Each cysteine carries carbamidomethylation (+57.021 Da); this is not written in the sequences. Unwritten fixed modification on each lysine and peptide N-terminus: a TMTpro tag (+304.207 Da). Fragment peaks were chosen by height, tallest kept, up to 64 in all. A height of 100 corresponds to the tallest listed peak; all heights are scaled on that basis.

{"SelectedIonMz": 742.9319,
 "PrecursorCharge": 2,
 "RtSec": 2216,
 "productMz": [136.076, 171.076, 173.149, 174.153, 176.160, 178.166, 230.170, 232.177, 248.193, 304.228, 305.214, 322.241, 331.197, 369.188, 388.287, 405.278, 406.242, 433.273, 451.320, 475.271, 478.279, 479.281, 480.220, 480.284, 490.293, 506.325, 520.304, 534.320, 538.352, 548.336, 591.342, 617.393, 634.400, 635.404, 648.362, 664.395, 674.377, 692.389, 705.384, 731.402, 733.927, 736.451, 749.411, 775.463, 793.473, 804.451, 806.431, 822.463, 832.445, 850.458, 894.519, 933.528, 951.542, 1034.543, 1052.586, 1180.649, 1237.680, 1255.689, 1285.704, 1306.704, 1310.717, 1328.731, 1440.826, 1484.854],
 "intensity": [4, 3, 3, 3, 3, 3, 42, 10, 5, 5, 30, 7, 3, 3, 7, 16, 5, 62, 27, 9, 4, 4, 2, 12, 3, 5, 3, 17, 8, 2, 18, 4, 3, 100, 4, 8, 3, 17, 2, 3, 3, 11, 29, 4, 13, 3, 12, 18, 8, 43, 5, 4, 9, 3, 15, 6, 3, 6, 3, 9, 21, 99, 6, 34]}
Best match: QTGTGTPSK (high, 99%)
Chemical formula: C51[13C]14H111N13[15N]4O21
Bonds covered: 8 of 8
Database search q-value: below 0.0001
Protein's organism: Mus musculus
Order not fixed by the main ion series: none
Fragment matches: [(451.320, "y1"), (538.352, "y2"), (635.404, "y3"), (736.451, "y4"), (793.473, "y5"), (894.519, "y6"), (951.542, "y7"), (1052.586, "y8"), (433.273, "b1"), (534.320, "b2"), (591.342, "b3"), (692.389, "b4"), (749.411, "b5"), (850.458, "b6"), (1034.543, "b8"), (617.393, "y3-H2O"), (775.463, "y5-H2O"), (933.528, "y7-H2O"), (674.377, "b4-H2O"), (731.402, "b5-H2O"), (832.445, "b6-H2O"), (405.278, "a1"), (506.325, "a2"), (664.395, "a4"), (822.463, "a6"), (733.927, "precursor-H2O 2+"), (1484.854, "precursor"), (305.214, "whole tag")]

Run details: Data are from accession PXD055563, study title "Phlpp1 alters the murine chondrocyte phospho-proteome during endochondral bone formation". Biological source: Mus musculus. Recorded for this sample: material: chondrocytes; extract: total protein (unenriched); fraction: 05. Peptides were generated by digestion with trypsin. The peptides were measured on Orbitrap Fusion Lumos.